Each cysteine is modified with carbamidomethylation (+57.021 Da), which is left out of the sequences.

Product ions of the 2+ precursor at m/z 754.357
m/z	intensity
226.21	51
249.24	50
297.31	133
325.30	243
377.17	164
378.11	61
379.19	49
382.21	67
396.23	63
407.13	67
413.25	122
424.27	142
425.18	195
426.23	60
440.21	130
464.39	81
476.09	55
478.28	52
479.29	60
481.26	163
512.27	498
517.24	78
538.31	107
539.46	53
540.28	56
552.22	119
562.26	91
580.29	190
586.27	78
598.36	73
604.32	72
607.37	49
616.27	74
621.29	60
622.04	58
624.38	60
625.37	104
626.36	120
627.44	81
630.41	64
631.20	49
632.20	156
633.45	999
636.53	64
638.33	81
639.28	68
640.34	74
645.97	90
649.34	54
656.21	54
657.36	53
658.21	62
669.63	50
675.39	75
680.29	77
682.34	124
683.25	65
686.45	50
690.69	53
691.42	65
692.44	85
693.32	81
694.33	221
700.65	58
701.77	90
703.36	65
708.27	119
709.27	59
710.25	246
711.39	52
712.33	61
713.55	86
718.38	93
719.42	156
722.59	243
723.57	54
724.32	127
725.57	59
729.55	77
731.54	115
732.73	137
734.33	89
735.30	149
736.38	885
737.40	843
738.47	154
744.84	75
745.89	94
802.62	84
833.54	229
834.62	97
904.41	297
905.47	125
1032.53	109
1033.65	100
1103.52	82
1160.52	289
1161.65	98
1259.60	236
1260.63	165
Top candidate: TM[Oxidation]VGAQASNDQLEK, almost certain
Formula: C60H102N18O25S; Monoisotopic mass: 1506.6984 Da; Backbone bonds with an ion: 8 of 13; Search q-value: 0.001; Source protein: Aldehyde dehydrogenase family protein (MXAN_5040, Q1D2C8); Protein positions: 338-351; Species: Myxococcus xanthus; Stretches of unproven order: T1-M2, S8-N9, Q11-K14
Peak labels: 904.41 y8, 1160.52 y11, 1259.60 y12, 1260.63 y12+i, 377.17 a4, 632.20 y5, 905.47 y8+i, 552.22 y10²⁺, 1032.53 y9, 1161.65 y11+i, 734.33 a8, 1103.52 y10, 517.24 y4, 586.27 b6-H2O, 675.39 b7, 604.32 b6, 630.41 y12²⁺, 658.21 b7-NH3, 476.09 b5

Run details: Sample from Myxococcus xanthus DK 1622. The sample: strain: DK1622; material: colony cells from interaction zone; medium: CTT agar (1.5%); pairing: wild type with wild type (non-boundary); genotype: wild type. Proteolysis was carried out with trypsin. Mass spectrometer: LTQ Orbitrap Velos. Fragmentation method: CID. Low-resolution MS/MS; allow 0.5 m/z on fragment masses.